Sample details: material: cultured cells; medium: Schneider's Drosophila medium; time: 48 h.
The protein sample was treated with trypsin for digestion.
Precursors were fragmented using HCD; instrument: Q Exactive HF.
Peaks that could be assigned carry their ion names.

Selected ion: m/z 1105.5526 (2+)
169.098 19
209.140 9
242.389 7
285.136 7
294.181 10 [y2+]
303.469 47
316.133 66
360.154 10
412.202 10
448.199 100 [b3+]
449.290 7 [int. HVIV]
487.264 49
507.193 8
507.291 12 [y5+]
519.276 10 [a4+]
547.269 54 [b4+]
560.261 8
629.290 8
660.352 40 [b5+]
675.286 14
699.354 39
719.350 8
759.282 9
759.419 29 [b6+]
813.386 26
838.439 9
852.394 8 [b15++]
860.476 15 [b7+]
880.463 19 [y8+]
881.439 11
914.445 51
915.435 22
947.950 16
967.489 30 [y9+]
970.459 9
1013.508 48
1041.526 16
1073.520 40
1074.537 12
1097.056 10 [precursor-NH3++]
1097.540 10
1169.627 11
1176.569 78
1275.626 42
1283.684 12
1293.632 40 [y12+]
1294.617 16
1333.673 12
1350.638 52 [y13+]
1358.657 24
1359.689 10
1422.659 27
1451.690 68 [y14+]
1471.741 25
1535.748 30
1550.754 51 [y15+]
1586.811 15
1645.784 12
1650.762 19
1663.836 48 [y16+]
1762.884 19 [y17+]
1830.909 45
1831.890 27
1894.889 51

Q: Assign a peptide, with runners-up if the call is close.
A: YFHVIVTGPNDSPFEGGVFK [confident, 99%]

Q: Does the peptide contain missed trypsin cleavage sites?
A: No missed sites.

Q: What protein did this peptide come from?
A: Ubiquitin-conjugating enzyme E2 N (ben, P35128), residues 34 to 53.